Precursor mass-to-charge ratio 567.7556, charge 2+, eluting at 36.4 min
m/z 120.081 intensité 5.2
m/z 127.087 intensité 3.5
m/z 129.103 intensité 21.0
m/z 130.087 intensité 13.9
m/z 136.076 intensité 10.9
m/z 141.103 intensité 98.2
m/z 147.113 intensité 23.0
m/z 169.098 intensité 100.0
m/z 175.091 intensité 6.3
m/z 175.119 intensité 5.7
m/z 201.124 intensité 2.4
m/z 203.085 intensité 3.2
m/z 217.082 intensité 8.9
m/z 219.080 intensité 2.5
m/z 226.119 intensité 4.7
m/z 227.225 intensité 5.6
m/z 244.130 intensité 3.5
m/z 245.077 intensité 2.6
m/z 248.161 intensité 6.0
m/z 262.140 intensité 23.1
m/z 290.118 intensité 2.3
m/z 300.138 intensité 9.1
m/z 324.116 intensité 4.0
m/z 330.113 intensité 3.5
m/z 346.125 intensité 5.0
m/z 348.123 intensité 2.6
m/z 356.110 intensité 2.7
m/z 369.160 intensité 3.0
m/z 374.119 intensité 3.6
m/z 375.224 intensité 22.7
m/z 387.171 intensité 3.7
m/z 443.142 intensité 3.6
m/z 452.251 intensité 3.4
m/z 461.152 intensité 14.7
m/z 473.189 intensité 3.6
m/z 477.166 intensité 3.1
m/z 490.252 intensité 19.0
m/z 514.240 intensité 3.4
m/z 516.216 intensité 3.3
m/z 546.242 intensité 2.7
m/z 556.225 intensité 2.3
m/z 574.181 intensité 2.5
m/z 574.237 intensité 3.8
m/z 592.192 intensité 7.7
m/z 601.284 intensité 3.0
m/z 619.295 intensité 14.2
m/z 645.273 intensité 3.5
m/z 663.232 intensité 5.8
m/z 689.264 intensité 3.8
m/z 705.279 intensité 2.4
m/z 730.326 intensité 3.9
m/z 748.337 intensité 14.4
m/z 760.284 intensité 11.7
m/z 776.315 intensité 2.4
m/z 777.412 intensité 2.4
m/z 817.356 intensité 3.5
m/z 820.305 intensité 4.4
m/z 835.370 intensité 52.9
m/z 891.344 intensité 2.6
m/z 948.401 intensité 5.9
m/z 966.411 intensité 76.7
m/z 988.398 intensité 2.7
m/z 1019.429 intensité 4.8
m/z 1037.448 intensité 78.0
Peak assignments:
169.098  b2
141.103  a2
1037.448  y9
966.411  y8
835.370  y7
262.140  y2
147.113  y1
375.224  y3
129.103  y1-H2O
490.252  y4
461.152  internal-SEED
748.337  y6
619.295  y5
130.087  y1-NH3
760.284  b7
300.138  b3
217.082  internal-SE
175.091  internal-AM-CO
948.401  y8-H2O
346.125  internal-SEE
1019.429  y9-H2O
730.326  y6-H2O
387.171  b4
473.189  internal-EDLD
374.119  internal-EED
817.356  y7-H2O
330.113  internal-MSE-H2O
244.130  y2-H2O
516.216  b5
203.085  internal-AM
477.166  internal-MSEE
369.160  b4-H2O
601.284  y5-H2O
988.398  b9
356.110  internal-EED-H2O
245.077  internal-ED
348.123  internal-MSE
219.080  internal-MS
290.118  internal-AMS
Peptide candidates: {"PAMSEEDLDK": 0.99}
Formula: C46H75N11O20S
Calculated monoisotopic mass: 1133.4911 Da
Mass error: +4.9 ppm
Explained intensity: 87%
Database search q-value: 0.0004
Protein: Eukaryotic translation initiation factor 4 gamma 1a isoform X1 (eif4g1a, A0A8M3B020)
Residues: 1276-1285
Organism: Danio rerio
Neutral mass: 1133.497 Da

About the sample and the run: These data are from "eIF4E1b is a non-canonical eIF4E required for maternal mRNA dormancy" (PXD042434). The analysed material came from Danio rerio. Digestion of the proteins employed trypsin. Fragmentation was carried out by HCD.